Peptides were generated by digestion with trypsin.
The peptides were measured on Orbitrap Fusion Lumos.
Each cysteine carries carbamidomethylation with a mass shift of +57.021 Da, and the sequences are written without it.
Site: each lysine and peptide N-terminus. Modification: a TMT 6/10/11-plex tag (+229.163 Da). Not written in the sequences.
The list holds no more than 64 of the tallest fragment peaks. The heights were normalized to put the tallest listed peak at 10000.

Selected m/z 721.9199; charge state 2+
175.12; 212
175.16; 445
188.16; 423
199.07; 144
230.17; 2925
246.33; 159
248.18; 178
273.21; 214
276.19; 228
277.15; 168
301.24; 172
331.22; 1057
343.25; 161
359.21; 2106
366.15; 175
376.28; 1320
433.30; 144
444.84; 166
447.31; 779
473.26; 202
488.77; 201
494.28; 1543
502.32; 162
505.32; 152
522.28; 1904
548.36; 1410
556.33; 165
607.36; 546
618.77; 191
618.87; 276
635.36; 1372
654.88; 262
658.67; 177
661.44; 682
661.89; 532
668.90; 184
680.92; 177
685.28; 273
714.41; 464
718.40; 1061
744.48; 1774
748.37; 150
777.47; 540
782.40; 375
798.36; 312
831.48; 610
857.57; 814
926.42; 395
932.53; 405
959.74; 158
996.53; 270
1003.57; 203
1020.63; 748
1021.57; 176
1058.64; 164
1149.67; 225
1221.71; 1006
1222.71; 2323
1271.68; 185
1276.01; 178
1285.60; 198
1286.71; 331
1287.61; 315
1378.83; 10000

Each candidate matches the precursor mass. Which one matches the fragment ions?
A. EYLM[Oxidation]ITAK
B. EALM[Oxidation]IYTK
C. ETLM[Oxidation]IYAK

Candidate A.

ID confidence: confident
Peak labels:
ion	m/z
y1 +K	376.28
y2 +A	447.31
y3 +T	548.36
y4 +I	661.44
b1 +E	359.21
b2 +Y	522.28
b3 +L	635.36
b4 +M[Oxidation]	782.40
b6 +IT	996.53
y5-CH4SO	744.48
y6-CH4SO	857.57
y7-CH4SO	1020.63
b4-CH4SO	718.40
b5-CH4SO	831.48
b6-CH4SO	932.53
b7-CH4SO	1003.57
a1	331.22
a2	494.28
a3	607.36
whole tag	230.17